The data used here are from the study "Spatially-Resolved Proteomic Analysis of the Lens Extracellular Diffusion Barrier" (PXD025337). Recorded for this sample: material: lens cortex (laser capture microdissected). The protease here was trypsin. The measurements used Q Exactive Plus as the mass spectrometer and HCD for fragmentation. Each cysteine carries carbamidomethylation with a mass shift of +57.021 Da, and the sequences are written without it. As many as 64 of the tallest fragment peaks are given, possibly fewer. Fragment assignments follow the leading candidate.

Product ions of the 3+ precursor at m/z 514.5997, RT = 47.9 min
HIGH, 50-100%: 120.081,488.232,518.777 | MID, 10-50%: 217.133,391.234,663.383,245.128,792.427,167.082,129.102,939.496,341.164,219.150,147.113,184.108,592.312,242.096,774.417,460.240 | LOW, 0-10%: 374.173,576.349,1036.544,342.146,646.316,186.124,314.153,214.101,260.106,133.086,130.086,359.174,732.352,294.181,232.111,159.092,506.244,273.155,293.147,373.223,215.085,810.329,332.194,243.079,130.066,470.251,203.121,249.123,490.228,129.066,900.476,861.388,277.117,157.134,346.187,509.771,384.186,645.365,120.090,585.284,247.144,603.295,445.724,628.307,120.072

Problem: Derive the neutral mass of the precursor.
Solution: The calculation (m/z − 1.00728) × 3 returns 1540.777 Da.

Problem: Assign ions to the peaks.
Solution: 120.08 is F immonium, 129.10 is y1-H2O+, 130.09 is y1-NH3+, 147.11 is y1+, 186.12 is GK internal, 217.13 is FP-CO internal, 219.15 is VF-CO internal, 232.11 is a2+, 242.10 is b2-H2O+, 243.08 is b2-NH3+, 245.13 is FP internal, 247.14 is VF internal, 249.12 is FE-CO internal, 260.11 is b2+, 273.16 is SGK internal, 277.12 is FE internal, 294.18 is y2+, 332.19 is y6++, 341.16 is b3-H2O+, 342.15 is b3-NH3+, 359.17 is b3+, 373.22 is y3-H2O+, 374.17 is PFE internal, 391.23 is y3+, 470.25 is y8++, 488.23 is b4-H2O+, 506.24 is b4+, 509.77 is y9-H2O++, 518.78 is y9++, 576.35 is y5+, 585.28 is b5-H2O+, 592.31 is y10++, 603.30 is b5+, 646.32 is PFESGK internal, 663.38 is y6+, 732.35 is b6-H2O+, 774.42 is y7-H2O+, 792.43 is y7+, 939.50 is y8+, 1036.54 is y9+

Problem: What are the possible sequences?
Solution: QMVFPFESGKPFK
P(correct): 99%